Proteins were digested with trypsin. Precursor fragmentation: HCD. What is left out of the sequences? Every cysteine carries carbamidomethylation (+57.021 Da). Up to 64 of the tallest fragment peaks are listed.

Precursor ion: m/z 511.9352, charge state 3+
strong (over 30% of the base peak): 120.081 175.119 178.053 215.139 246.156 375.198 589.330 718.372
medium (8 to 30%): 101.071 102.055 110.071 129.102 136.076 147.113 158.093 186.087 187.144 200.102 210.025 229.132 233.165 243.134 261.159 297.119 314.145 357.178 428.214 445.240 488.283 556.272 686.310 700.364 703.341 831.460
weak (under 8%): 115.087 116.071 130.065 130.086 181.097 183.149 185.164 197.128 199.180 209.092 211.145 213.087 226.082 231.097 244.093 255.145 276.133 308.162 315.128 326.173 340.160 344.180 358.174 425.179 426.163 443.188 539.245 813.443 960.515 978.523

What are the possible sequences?
IENAQFLETIEAR - firm, 99%

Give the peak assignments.
175.119 y1, 246.156 y2, 375.198 y3, 488.283 y4, 589.330 y5, 718.372 y6, 831.460 y7, 978.523 y8, 243.134 b2, 357.178 b3, 428.214 b4, 556.272 b5, 703.341 b6, 158.093 y1-NH3, 229.132 y2-NH3, 358.174 y3-NH3, 700.364 y6-H2O, 813.443 y7-H2O, 960.515 y8-H2O, 539.245 b5-NH3, 686.310 b6-NH3, 215.139 a2, 186.087 internal-NA, 200.102 internal-AQ, 213.087 internal-ET-H2O, 226.082 internal-EN-H2O, 231.097 internal-ET, 233.165 internal-FL-CO, 244.093 internal-EN, 261.159 internal-FL, 276.133 internal-QF, 297.119 internal-ENA-H2O, 314.145 internal-NAQ, 315.128 internal-ENA, 326.173 internal-LET-H2O, 344.180 internal-LET, 443.188 internal-ENAQ, 101.071 imm Q, 102.055 imm E, 120.081 imm F

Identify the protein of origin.
Cilia- and flagella-associated protein 263 (CFAP263, Q9H0I3), residues 227 to 239.

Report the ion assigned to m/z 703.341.
m/z 703.341 = b6; the first 6 residues (IENAQF), charge 1+.

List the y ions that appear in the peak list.
y1, y2, y3, y4, y5, y6, y7 and y8.